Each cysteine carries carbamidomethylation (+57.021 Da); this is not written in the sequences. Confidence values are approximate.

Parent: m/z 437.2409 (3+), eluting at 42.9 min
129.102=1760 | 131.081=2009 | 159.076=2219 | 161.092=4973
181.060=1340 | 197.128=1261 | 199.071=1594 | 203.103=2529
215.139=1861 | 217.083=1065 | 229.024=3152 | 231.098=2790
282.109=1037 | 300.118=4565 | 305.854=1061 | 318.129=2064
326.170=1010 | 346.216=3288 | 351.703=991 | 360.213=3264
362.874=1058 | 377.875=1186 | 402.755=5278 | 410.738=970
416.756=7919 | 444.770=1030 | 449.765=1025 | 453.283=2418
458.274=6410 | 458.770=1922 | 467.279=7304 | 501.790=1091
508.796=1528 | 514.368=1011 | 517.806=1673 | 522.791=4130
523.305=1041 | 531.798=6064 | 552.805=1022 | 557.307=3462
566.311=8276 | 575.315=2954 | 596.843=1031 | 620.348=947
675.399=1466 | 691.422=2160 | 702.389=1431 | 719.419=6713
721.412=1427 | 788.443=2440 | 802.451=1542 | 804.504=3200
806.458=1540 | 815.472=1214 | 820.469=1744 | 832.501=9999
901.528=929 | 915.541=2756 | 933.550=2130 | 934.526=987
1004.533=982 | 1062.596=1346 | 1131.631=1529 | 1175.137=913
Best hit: KSRFTVLTESAA (confidence 0.99)
Modifications: none
Monoisotopic mass: 1308.7038 Da
Mass error: -2.2 ppm
Intensity explained: 67%
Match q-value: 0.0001
From protein: Neurofilament light polypeptide (NEFL, P07196)
Protein's organism: Homo sapiens
Neutral mass: 1308.701 Da
What each peak is:
129.102=1760 (?) | 131.081=2009 (int SA-CO) | 159.076=2219 (int SA) | 161.092=4973 (y2)
181.060=1340 (?) | 197.128=1261 (int LT-H2O) | 199.071=1594 (int ES-H2O) | 203.103=2529 (int TE-CO)
215.139=1861 (int LT) | 217.083=1065 (int ES) | 229.024=3152 (?) | 231.098=2790 (int TE)
282.109=1037 (?) | 300.118=4565 (int TES-H2O) | 305.854=1061 (?) | 318.129=2064 (int TES)
326.170=1010 (?) | 346.216=3288 (?) | 351.703=991 (b6-NH3²⁺) | 360.213=3264 (b6²⁺)
362.874=1058 (?) | 377.875=1186 (?) | 402.755=5278 (?) | 410.738=970 (?)
416.756=7919 (b7²⁺) | 444.770=1030 (?) | 449.765=1025 (?) | 453.283=2418 (?)
458.274=6410 (b8-H2O²⁺) | 458.770=1922 (b8-NH3²⁺) | 467.279=7304 (b8²⁺) | 501.790=1091 (?)
508.796=1528 (?) | 514.368=1011 (?) | 517.806=1673 (?) | 522.791=4130 (b9-H2O²⁺)
523.305=1041 (?) | 531.798=6064 (b9²⁺) | 552.805=1022 (?) | 557.307=3462 (?)
566.311=8276 (b10-H2O²⁺) | 575.315=2954 (b10²⁺) | 596.843=1031 (?) | 620.348=947 (b5)
675.399=1466 (?) | 691.422=2160 (a6) | 702.389=1431 (b6-NH3) | 719.419=6713 (b6)
721.412=1427 (?) | 788.443=2440 (?) | 802.451=1542 (?) | 804.504=3200 (a7)
806.458=1540 (?) | 815.472=1214 (b7-NH3) | 820.469=1744 (?) | 832.501=9999 (b7)
901.528=929 (?) | 915.541=2756 (b8-H2O) | 933.550=2130 (b8) | 934.526=987 (?)
1004.533=982 (?) | 1062.596=1346 (b9) | 1131.631=1529 (?) | 1175.137=913 (?)

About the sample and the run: The sample was obtained from Homo sapiens. Proteins were proteolysed with Lys-N. These are HCD spectra acquired on Orbitrap Eclipse.